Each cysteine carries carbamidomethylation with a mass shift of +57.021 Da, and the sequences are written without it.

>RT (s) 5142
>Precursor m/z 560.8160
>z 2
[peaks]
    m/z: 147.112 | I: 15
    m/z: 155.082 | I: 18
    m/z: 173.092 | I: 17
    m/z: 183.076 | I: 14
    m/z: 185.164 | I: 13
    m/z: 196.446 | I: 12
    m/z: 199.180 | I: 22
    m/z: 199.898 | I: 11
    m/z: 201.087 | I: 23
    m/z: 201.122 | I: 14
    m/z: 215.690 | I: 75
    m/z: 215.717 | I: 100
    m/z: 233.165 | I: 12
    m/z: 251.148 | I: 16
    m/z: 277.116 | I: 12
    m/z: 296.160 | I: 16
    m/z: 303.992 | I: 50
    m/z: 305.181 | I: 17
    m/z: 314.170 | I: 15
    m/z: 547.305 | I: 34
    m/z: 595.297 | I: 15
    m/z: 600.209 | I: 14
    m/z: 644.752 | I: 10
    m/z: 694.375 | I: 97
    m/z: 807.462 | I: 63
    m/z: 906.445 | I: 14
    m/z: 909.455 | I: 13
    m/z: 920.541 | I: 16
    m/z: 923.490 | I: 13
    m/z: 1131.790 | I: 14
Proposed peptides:
1) EALLFELGTK	0.99
Calculated mass: 1119.6176 Da
Intensity explained: 44%
Cleavages seen: 6 of 9
Protein match: Transmembrane ascorbate-dependent reductase CYB561 (CYB561, P10897)
Position in protein: 182-191
Organism: Bos taurus
Neutral mass: 1119.617 Da
Peak annotations:
y1	147.11
a2	173.09
b2-H2O	183.08
b2	201.09
internal FE	277.12
b3-H2O	296.16
y3	305.18
b3	314.17
y5	547.31
y6	694.38
y7	807.46
y8	920.54

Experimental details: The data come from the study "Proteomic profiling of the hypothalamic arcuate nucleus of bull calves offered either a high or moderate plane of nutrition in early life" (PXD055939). Species: Bos taurus. The sample: material: hypothalamic arcuate nucleus. Protein digestion was performed with trypsin. Tandem mass spectra were obtained on Q Exactive HF by means of HCD fragmentation.